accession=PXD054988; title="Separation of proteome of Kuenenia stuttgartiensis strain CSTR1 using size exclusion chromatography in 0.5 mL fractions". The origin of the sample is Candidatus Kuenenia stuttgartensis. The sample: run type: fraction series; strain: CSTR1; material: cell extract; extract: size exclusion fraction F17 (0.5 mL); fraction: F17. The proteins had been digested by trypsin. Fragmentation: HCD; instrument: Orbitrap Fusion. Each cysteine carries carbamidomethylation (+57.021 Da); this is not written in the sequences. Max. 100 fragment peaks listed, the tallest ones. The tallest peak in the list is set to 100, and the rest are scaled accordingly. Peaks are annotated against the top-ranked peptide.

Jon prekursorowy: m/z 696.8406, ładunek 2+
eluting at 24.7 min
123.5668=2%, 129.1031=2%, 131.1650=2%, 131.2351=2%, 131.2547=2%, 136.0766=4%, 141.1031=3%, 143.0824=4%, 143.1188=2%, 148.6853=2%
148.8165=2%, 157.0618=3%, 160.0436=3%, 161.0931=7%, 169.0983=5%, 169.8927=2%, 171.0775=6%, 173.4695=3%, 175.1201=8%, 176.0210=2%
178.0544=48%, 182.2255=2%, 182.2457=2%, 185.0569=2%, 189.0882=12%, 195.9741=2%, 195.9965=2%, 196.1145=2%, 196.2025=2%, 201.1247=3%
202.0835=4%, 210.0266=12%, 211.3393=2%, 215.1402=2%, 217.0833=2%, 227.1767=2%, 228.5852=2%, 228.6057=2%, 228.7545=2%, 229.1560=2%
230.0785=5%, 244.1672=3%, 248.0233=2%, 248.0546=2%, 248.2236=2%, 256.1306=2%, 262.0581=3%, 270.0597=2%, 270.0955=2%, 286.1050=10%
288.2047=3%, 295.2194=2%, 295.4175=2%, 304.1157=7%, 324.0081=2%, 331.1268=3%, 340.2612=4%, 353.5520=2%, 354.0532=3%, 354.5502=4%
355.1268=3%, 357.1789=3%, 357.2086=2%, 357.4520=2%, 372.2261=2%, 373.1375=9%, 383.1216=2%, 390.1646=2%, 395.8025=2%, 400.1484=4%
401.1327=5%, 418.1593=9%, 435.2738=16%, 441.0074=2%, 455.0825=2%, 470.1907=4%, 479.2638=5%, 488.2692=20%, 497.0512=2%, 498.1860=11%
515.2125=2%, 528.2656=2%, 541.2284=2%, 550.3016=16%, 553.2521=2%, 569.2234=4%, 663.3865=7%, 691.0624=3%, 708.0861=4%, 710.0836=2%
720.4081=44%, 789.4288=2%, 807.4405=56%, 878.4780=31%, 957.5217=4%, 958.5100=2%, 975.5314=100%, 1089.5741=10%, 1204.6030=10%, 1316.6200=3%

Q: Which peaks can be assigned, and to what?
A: 175.1201 is y1 +R; 288.2047 is y2 +I; 435.2738 is y3 +F; 550.3016 is y4 +D; 663.3865 is y5 +I; 720.4081 is y6 +G; 807.4405 is y7 +S; 878.4780 is y8 +A; 975.5314 is y9 +P; 488.2692 is y9^2+; 1089.5741 is y10 +N; 1204.6030 is y11 +D; 189.0882 is b2 +ST; 304.1157 is b3 +D; 418.1593 is b4 +N; 515.2125 is b5 +P; 789.4288 is y7-H2O; 957.5217 is y9-H2O; 958.5100 is y9-NH3; 479.2638 is y9-H2O^2+; 171.0775 is b2-H2O; 286.1050 is b3-H2O; 400.1484 is b4-H2O; 401.1327 is b4-NH3; 498.1860 is b5-NH3; 569.2234 is b6-NH3; 161.0931 is a2; 390.1646 is a4; 141.1031 is PA-CO internal; 169.0983 is PA internal; 202.0835 is DN-CO internal; 217.0833 is TD internal; 230.0785 is DN internal; 256.1306 is PAS internal; 331.1268 is TDN internal

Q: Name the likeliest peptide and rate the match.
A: STDNPASGIDFIR
Certainty: 0.99

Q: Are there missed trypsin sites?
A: There are none.